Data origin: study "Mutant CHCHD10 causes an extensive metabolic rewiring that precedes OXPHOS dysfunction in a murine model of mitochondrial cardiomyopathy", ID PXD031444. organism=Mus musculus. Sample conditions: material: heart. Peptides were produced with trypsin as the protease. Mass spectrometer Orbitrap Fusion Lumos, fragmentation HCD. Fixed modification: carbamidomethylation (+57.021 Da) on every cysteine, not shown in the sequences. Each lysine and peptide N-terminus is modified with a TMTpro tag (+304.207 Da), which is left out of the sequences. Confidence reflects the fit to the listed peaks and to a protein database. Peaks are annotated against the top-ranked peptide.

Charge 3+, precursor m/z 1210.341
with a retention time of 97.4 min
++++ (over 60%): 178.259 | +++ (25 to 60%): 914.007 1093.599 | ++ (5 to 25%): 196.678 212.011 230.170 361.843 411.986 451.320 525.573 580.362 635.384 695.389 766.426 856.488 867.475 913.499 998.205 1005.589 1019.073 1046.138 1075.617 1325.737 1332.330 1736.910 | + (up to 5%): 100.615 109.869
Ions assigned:
451.320: y1 +K
580.362: y2 +E
695.389: y3 +D
766.426: y4 +A
867.475: y5 +T
635.384: b3 +SSR
1093.599: b7
856.488: b9++ +WK
914.007: b10++ +D
1019.073: b12++ +PL
1075.617: b13++ +I
Suggested sequence: SSRPVFDWKDPLILEEQLTADEK (prob. 0.99)
Modified residues: only the fixed ones
Formula: C146[13C]21H265N33[15N]6O49
Matched intensity: 51%
Backbone bonds with an ion: 11 of 22
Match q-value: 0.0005
Protein match: Glutaryl-CoA dehydrogenase, mitochondrial (Gcdh, Q60759)
Protein positions: 43-65
Organism: Mus musculus